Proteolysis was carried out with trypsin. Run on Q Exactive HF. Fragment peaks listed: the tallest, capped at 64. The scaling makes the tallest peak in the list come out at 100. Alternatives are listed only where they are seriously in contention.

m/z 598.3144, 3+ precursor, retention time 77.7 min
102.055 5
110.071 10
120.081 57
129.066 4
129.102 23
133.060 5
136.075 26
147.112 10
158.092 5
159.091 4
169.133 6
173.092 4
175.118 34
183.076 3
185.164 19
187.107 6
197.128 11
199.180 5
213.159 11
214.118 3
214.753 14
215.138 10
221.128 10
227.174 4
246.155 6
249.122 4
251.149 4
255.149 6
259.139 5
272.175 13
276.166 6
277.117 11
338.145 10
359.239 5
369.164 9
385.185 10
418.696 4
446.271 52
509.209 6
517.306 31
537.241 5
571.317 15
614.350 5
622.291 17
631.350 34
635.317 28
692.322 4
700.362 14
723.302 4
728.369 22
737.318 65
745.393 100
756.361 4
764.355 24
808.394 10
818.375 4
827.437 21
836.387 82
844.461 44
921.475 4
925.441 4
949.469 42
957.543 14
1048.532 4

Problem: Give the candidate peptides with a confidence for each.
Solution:
1. AEHGNIDVLVNNAGITR - 0.99

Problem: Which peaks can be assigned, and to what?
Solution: 102.055 [imm E], 110.071 [imm H], 129.066 [internal AG], 158.092 [y1-NH3], 173.092 [a2], 175.118 [y1], 183.076 [b2-H2O], 185.164 [internal VL-CO], 197.128 [internal IT-H2O], 213.159 [internal VL], 214.118 [internal VN], 215.138 [internal IT], 259.139 [y2-NH3], 276.166 [y2], 338.145 [b3], 369.164 [b7(2+)], 418.696 [b8(2+)], 446.271 [y4], 509.209 [b5], 517.306 [y5], 622.291 [b6], 631.350 [y6], 728.369 [y7-NH3], 737.318 [b7], 745.393 [y7], 808.394 [a8], 818.375 [b8-H2O], 827.437 [y8-NH3], 836.387 [b8], 844.461 [y8], 921.475 [a9], 949.469 [b9], 957.543 [y9], 1048.532 [b10]